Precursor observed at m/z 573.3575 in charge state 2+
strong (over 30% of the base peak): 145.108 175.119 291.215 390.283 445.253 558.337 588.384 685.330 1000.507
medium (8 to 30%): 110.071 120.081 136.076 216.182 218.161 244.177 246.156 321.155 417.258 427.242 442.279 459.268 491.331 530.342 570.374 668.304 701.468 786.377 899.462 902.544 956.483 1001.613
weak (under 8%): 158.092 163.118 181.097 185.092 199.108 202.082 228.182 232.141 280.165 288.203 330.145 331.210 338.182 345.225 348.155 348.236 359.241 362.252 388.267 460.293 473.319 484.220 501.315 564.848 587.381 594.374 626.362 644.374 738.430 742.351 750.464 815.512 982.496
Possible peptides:
#1 (+144.10)-VSNLPTVK(+144.10)	0.99
Mods: an iTRAQ 4-plex tag on the N-terminus and an iTRAQ 4-plex tag on K8 | Monoisotopic mass: 1144.7059 Da | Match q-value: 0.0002 | Protein: Glutathione S-transferase A3 (Gsta3, P30115) | Protein's organism: Mus musculus | Neutral mass: 1144.700 Da | Residues the ladder does not order: none
Annotation:
| m/z | ion |
|---|---|
| 291.22 | y1 |
| 390.28 | y2 |
| 491.33 | y3 |
| 588.38 | y4 |
| 701.47 | y5 |
| 815.51 | y6 |
| 902.54 | y7 |
| 244.18 | b1 |
| 331.21 | b2 |
| 445.25 | b3 |
| 558.34 | b4 |
| 473.32 | y3-H2O |
| 570.37 | y4-H2O |
| 427.24 | b3-H2O |
| 738.43 | b6-H2O |
| 216.18 | a1 |
| 417.26 | a3 |
| 530.34 | a4 |
| 564.85 | prec-NH3^2 |
| 181.10 | internal PT-H2O |
| 199.11 | internal PT |
| 202.08 | internal SN |
| 145.11 | tag ion |

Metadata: In terms of species, the sample is from Mus musculus. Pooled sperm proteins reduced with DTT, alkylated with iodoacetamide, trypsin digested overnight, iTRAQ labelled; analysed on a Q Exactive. The sample was digested using trypsin. MS instrument: Q Exactive.